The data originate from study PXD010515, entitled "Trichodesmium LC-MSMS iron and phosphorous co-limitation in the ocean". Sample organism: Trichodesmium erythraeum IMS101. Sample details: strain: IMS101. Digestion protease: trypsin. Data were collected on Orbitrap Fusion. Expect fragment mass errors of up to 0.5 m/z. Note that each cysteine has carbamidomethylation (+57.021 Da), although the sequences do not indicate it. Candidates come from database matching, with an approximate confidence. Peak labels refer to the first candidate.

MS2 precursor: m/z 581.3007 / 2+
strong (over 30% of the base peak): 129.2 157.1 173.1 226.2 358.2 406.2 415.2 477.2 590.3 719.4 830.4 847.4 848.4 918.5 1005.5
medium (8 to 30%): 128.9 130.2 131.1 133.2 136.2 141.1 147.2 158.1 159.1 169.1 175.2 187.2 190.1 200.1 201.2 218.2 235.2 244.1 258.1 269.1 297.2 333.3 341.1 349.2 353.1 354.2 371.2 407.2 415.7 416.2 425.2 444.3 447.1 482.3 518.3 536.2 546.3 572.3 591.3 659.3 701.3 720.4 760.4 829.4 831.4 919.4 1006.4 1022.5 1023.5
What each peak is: 129.2 a2 or y1-H2O, 147.2 y1, 157.1 b2, 200.1 y2-H2O, 218.2 y2, 226.2 b3-H2O, 244.1 b3, 297.2 b4-H2O, 349.2 y3, 406.2 y4, 407.2 y4 13C, 415.2 a5 or y8-H2O 2+, 425.2 b5-H2O, 477.2 y5, 590.3 y6, 591.3 y6 13C, 701.3 y7-H2O, 719.4 y7, 720.4 y7 13C, 829.4 y8-H2O, 847.4 y8, 848.4 y8 13C, 918.5 y9, 919.4 y9 13C, 1005.5 y10, 1006.4 y10 13C
Match: GVSAQELAGMAK
Reliability: 99%
PTMs: none
Molecular formula: C48H84N14O17S
Calculated monoisotopic mass: 1160.5860 Da
Share of listed intensity explained: 58%
Bond coverage: 10 of 11
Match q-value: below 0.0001
Source protein: Anthranilate phosphoribosyltransferase (trpD, Q112P2)
Protein positions: 55-66
Measured neutral mass: 1160.587 Da
Residues whose order the peaks leave open: G1-V2